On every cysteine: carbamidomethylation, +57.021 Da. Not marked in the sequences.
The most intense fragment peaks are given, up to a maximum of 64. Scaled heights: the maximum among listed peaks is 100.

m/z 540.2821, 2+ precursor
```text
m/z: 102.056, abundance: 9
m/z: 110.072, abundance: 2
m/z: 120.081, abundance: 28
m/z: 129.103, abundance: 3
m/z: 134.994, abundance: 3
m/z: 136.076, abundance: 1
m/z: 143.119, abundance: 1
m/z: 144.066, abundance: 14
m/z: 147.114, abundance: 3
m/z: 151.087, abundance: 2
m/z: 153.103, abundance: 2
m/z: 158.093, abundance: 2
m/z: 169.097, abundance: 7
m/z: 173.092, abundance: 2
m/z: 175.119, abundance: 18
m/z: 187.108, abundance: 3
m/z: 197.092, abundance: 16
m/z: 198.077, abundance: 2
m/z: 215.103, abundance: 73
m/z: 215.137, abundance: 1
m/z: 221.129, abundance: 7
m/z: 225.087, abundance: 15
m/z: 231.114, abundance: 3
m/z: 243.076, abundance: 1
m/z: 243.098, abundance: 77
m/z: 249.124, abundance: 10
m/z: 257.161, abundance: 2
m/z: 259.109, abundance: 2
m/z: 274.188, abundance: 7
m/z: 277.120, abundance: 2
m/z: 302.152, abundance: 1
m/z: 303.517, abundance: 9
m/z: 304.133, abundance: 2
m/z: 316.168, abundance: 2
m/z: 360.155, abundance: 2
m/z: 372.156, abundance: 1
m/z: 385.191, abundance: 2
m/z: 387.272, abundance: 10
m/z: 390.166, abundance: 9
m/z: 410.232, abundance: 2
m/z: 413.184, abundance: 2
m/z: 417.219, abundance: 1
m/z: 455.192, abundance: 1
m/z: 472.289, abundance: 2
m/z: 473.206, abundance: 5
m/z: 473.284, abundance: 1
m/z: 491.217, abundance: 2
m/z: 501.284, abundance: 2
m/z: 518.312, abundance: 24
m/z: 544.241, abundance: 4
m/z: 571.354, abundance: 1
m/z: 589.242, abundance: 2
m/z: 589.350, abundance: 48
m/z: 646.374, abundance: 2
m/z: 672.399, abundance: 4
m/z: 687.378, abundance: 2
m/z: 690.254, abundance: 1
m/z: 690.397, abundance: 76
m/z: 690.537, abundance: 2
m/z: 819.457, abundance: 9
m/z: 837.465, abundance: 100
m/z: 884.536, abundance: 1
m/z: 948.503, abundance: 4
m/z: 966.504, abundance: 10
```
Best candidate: [+42.0106]-AEFTAMLVR
P(correct): 85%
Next best: another sequence or form, probability 15%
Mods: acetylation on the N-terminus; Elemental formula: C48H78N12O14S; Theoretical neutral mass: 1078.5481 Da; Precursor mass error: +1.4 ppm; Explained intensity: 85%; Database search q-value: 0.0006; From protein: S-layer family protein (DFP98_14342, A0A3D9I0V4); Observed mass: 1078.550 Da; Order taken from the database: none
Peaks accounted for:
m/z 837.465: y7
m/z 243.098: b2
m/z 690.397: y6
m/z 215.103: a2
m/z 589.350: y5
m/z 120.081: imm. F
m/z 518.312: y4
m/z 175.119: y1
m/z 225.087: b2-18
m/z 387.272: y3
m/z 249.124: int(FT)
m/z 966.504: y8
m/z 819.457: y7-18
m/z 102.056: imm. E
m/z 390.166: b3
m/z 274.188: y2
m/z 221.129: int(FT-28)
m/z 473.206: b4-18
m/z 948.503: y8-18
m/z 544.241: b5-18
m/z 231.114: int(FT-18)
m/z 257.161: y2-17
m/z 277.120: int(EF)
m/z 259.109: int(EF-18)
m/z 173.092: int(TA)
m/z 491.217: b4
m/z 410.232: y7-18^2
m/z 304.133: int(TAM)
m/z 158.093: y1-17
m/z 501.284: y4-17
m/z 316.168: int(AML)
m/z 417.219: int(TAML)
m/z 372.156: b3-18

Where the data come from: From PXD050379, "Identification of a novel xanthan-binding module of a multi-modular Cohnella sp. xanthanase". The origin of the sample is Cohnella sp. A xanthan-degrading Cohnella sp. isolate from spoiled food thickener was grown on LB, glucose mineral medium or xanthan mineral medium. Culture supernatant secretomes (three biological replicates per medium) were compared by label-free proteomics to find xanthan-induced enzymes, leading to the xanthanase CspXan9 and its novel CBM66 xanthan-binding module. Sample conditions: strain: 56 VKM B-36720; genome: JAZDQE000000000; material: culture supernatant (secretome); extract: in-gel tryptic digest. For digestion, trypsin was used. The instrument in this experiment was Q Exactive HF; ions were fragmented by HCD.